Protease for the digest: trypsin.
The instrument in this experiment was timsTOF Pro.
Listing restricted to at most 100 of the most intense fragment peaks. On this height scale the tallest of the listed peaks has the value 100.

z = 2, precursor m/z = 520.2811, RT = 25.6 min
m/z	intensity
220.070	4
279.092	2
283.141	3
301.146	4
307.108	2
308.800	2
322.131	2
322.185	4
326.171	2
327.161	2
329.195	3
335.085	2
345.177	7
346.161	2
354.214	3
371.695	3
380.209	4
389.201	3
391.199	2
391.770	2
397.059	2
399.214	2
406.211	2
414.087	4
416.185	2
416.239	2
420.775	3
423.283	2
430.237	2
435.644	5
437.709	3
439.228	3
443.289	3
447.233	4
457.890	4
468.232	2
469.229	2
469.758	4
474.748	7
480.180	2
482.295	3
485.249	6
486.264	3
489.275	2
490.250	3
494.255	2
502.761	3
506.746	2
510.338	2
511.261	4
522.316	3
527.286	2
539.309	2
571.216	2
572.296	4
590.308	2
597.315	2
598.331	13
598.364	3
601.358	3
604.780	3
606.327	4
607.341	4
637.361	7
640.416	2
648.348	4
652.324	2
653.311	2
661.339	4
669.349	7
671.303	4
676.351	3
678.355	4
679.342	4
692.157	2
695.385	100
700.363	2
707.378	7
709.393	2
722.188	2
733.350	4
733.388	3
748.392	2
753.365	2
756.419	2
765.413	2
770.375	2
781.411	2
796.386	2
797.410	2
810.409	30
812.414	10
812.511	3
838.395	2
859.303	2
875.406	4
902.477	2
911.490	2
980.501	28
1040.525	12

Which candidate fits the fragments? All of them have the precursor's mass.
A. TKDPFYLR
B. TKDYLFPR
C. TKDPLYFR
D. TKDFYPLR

C = TKDPLYFR. Counting the matched b and y ions gives 5 for A, 4 for B, 7 for C and 4 for D.

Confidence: 99%
Assignments:
322.185 y2
326.171 internal DPL
327.161 b3-H2O
345.177 b3
469.758 y7 2+
485.249 y3
598.331 y4
678.355 y5-NH3
695.385 y5
700.363 b6-H2O
810.409 y6